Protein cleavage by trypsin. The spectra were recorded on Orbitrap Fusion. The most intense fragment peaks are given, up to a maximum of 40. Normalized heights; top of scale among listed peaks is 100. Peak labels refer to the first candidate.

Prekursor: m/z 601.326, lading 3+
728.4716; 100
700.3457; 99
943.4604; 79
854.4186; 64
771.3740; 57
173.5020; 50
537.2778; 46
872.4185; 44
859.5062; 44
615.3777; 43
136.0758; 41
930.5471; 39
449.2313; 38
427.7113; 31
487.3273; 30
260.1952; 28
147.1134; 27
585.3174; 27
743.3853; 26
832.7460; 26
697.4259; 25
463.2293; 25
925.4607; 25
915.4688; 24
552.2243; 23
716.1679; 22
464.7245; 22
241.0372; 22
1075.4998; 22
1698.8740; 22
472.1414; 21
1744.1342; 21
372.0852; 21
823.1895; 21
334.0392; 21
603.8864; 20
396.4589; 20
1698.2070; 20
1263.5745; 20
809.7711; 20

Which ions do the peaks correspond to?
147.1134  y1
260.1952  y2
487.3273  y4
615.3777  y5
728.4716  y6
859.5062  y7
930.5471  y8
537.2778  b5
700.3457  b6
771.3740  b7
872.4185  b8
943.4604  b9
854.4186  b8-H2O
427.7113  b8-H2O^2
925.4607  b9-H2O
463.2293  b9-H2O^2
743.3853  a7
915.4688  a9
136.0758  Imm-Y

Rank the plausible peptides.
[Gln->pyro-Glu]-QARPTYATAMLQNLLK
Certainty: 99%

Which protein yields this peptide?
Unconventional myosin-VI (Myo6, Q64331), residues 1247 to 1262.

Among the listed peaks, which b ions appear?
b5, b6, b7, b8 and b9.